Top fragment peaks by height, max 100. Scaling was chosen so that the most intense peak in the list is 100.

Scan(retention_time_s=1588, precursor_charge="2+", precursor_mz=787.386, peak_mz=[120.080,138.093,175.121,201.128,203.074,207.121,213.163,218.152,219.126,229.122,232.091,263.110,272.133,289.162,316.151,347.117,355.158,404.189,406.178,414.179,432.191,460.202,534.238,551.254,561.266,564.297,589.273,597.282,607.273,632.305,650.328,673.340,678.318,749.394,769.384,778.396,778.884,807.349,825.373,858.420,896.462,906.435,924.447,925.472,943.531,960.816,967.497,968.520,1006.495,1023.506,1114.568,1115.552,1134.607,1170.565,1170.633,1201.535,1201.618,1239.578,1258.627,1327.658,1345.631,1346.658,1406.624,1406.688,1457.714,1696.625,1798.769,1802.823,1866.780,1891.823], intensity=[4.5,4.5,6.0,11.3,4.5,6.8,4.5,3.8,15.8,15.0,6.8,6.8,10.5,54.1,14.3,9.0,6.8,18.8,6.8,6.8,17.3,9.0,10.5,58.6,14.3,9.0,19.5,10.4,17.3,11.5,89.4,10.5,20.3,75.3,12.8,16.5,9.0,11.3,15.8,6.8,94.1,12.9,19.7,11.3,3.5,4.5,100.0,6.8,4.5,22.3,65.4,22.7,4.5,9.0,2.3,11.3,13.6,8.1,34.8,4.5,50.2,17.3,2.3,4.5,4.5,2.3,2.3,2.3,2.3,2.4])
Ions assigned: immonium F = 120.080, y1 = 175.121, b2 = 229.122, internal SGS = 232.091, y2-NH3 = 272.133, y2 = 289.162, b3 = 316.151, b4-H2O = 355.158, y3 = 404.189, b5 = 460.202, y4-NH3 = 534.238, y4 = 551.254, b6-H2O = 589.273, b6 = 607.273, y5-H2O = 632.305, y5 = 650.328, y12^2 = 673.340, b7 = 678.318, y6 = 749.394, prec-H2O^2 = 778.396, prec-NH3^2 = 778.884, b8 = 825.373, y7 = 896.462, b9-H2O = 906.435, b9 = 924.447, y8 = 967.497, b10 = 1023.506, y9 = 1114.568, b11 = 1170.565, y10 = 1201.618, y11 = 1258.627, y12-H2O = 1327.658, y12 = 1345.631
Peptide call: DLSGSFAFVVFDNR (prob. 0.99)
Mods: none
Matched intensity: 77%
Bond coverage: 12 of 13
Neutral mass: 1572.757 Da
Residues the ladder does not order: D1-L2

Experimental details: Conditions of this sample: organism: Hordeum vulgare; strain: Golden Promise; material: embryo; extract: phosphopeptide enrichment (HAMMOC, titania). Digestion protease: trypsin. Instrument: TripleTOF 5600.